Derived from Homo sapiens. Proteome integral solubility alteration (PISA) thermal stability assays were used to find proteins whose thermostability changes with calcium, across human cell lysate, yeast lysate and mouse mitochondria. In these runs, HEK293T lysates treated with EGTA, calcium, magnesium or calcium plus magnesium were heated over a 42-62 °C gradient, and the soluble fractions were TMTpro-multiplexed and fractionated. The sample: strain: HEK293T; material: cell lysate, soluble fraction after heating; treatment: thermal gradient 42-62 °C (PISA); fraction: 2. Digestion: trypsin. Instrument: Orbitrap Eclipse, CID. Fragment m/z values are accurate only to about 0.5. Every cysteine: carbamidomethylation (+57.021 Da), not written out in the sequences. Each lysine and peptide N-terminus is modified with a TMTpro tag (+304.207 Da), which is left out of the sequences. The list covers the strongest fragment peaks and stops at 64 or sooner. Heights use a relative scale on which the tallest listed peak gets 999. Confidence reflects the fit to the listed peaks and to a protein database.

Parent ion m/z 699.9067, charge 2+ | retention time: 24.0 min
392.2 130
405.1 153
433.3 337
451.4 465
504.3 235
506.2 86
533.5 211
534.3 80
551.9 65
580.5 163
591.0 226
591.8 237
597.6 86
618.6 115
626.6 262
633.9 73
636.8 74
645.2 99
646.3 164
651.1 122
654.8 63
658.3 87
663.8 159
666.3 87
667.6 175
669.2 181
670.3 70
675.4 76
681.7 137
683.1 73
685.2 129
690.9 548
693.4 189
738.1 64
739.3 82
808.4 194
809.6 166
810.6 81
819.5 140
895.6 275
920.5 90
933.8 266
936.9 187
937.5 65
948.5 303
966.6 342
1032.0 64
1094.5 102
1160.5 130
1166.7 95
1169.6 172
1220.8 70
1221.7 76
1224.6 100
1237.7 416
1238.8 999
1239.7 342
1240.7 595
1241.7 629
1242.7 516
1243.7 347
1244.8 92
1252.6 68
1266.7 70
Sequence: QASLDEK
Match confidence: strong
Modified residues: only the fixed ones; Elemental formula: C48[13C]14H105N11[15N]4O20; Monoisotopic mass: 1397.8011 Da; Error: -1.6 ppm; Bond coverage: 5 of 6; Source protein: SH3 and multiple ankyrin repeat domains protein 2 (SHANK2, Q9UPX8); Taxon: Homo sapiens; Neutral mass: 1397.799 Da; Order not fixed by the main ion series: L4-D5
Annotated peaks:
precursor-H2O^2: 690.9
y1: 451.4
y6: 966.6
b1: 433.3
b6: 948.5
y5: 895.6
b2: 504.3
y4: 808.4
y2: 580.5
b5: 819.5
a6: 920.5